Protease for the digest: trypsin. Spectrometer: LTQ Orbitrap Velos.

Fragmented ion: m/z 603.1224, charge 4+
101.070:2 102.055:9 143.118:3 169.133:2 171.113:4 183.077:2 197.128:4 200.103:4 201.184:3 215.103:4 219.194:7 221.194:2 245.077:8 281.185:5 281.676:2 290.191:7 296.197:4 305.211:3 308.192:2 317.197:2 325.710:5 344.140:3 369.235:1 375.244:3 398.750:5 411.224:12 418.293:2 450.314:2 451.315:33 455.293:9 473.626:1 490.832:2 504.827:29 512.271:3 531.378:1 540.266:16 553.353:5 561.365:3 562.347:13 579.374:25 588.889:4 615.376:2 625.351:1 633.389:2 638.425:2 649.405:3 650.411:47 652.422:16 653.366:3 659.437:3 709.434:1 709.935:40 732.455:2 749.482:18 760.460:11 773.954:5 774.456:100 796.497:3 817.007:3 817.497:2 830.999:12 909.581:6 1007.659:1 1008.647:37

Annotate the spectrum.
y1 (451.315), y2 (579.374), y2²⁺ (290.191), y3 (650.411), y3²⁺ (325.710), y4 (749.482), y4²⁺ (375.244), b1 (418.293), b2 (531.378), b3 (659.437), b4 (796.497), b4²⁺ (398.750), b5 (909.581), b5²⁺ (455.293), b6 (1008.647), b6²⁺ (504.827), b7²⁺ (553.353), b9²⁺ (652.422), b10²⁺ (709.935), b11²⁺ (774.456), b12²⁺ (830.999), y2-H2O (561.365), y2-NH3 (562.347), y2-NH3²⁺ (281.676), y3-NH3 (633.389), y3-NH3²⁺ (317.197), y4-NH3 (732.455), int. VA-CO (143.118), int. VP-CO (169.133), int. VA (171.113), int. VP (197.128), int. AQ (200.103), int. VD (215.103), int. DE (245.077), int. VPV (296.197), int. PVVD (411.224), int. PVVDE (540.266), immonium Q (101.070), immonium E (102.055), whole tag (305.211)

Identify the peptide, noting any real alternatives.
(itraq8)-LLQHLVPVVDEIVAQK(itraq8)
Confidence: 99%

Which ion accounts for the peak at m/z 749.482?
m/z 749.482 is due to y4, that is, the last 4 residues (VAQK), charge 1+.